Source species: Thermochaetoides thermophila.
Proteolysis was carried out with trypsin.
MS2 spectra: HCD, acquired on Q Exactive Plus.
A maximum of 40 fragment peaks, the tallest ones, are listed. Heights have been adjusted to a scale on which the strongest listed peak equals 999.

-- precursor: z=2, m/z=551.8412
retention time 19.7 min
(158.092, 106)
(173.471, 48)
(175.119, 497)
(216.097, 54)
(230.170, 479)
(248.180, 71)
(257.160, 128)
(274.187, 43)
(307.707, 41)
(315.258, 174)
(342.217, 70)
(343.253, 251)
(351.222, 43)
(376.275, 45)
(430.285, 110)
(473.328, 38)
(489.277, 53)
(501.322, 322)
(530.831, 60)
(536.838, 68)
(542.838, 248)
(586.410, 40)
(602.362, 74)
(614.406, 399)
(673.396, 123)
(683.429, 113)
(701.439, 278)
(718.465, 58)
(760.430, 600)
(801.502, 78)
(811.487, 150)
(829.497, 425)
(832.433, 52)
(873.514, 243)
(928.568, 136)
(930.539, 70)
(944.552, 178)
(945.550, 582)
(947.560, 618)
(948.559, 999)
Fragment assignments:
175.119: y1 +R
274.187: y2 +V
489.277: y4 +SQ
602.362: y5 +L
673.396: y6 +A
760.430: y7 +S
343.253: b1 +[TMT6plex]-L
430.285: b2 +S
501.322: b3 +A
614.406: b4 +L
701.439: b5 +S
829.497: b6 +Q
928.568: b7 +V
158.092: y1-17
257.160: y2-17
683.429: b5-18
811.487: b6-18
315.258: a1
473.328: a3
586.410: a4
801.502: a6
542.838: precursor-18^2
216.097: int. SQ
230.170: tag ion
ID: [TMT6plex]-LSALSQVR, high, 99%
Mods: a TMT 6/10/11-plex tag on the N-terminus
Elemental formula: C45[13C]4H88N13[15N]O14
Calculated monoisotopic mass: 1101.6709 Da
Error: -2.8 ppm
Cleavages seen: 7 of 7
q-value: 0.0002
From protein: Transketolase (CTHT_0066780, G0SGL7)
Residues: 454-461
Taxon: Chaetomium thermophilum
Measured neutral mass: 1101.668 Da